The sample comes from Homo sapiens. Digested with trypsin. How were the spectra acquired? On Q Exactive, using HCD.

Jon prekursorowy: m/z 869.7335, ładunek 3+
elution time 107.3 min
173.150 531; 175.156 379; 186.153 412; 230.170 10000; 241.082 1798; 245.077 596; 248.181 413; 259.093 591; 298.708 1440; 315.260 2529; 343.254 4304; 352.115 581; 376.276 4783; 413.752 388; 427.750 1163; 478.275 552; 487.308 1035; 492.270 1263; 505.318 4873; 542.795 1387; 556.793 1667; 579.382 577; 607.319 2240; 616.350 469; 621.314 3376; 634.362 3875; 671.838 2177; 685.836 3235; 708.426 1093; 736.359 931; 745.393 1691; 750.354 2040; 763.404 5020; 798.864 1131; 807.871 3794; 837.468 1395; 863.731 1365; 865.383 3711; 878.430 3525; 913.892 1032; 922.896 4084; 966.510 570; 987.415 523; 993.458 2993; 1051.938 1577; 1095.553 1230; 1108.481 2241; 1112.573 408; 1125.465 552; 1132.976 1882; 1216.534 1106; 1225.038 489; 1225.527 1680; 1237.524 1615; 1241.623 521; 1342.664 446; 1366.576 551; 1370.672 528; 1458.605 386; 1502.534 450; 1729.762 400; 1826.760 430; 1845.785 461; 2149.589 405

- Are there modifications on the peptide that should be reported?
  Yes. Present: a TMT 6/10/11-plex tag on the N-terminus and a TMT 6/10/11-plex tag on K17.

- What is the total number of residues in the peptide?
  Its length is 17 residues.

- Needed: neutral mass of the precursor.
  Mass (neutral) 2606.179 Da, computed as (m/z − 1.00728) × 3.

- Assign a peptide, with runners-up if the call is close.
  (+229.16)-LPREEEEEEEDDDEEEK(+229.16)
Confidence: near certain, 99%

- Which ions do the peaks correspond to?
  230.170  cleaved tag
241.082  internal EE-H2O
245.077  internal ED
259.093  internal EE
298.708  b(3)++
315.260  a(1)
343.254  b(1)
376.276  y(1)
427.750  b(5)++
487.308  y(2)-H2O
492.270  b(6)++
505.318  y(2)
556.793  b(7)++
579.382  b(3)-NH3
616.350  y(3)-H2O
621.314  b(8)++
634.362  y(3)
685.836  b(9)++
708.426  b(4)-NH3
745.393  y(4)-H2O
750.354  b(10)++
763.404  y(4)
798.864  b(11)-H2O++
807.871  b(11)++
837.468  b(5)-NH3
863.731  precursor-H2O+++
865.383  b(12)++
878.430  y(5)
913.892  b(13)-H2O++
922.896  b(13)++
966.510  b(6)-NH3
987.415  b(14)++
993.458  y(6)
1051.938  b(15)++
1095.553  b(7)-NH3
1108.481  y(7)
1112.573  b(7)
1132.976  y(16)++
1237.524  y(8)
1241.623  b(8)
1342.664  a(9)
1366.576  y(9)
1370.672  b(9)
1729.762  b(12)

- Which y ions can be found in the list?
  y1, y2, y3, y4, y5, y6, y7, y8, y9 and y16.

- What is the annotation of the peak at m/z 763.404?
  The ion y(4) gives the peak at m/z 763.404; it corresponds to the last 4 residues (EEEK), charge 1+.

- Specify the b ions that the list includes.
  b1, b3, b5, b6, b7, b8, b9, b10, b11, b12, b13, b14 and b15.

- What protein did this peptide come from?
  Protein phosphatase 1F (PPM1F, P49593), residues 98 to 114.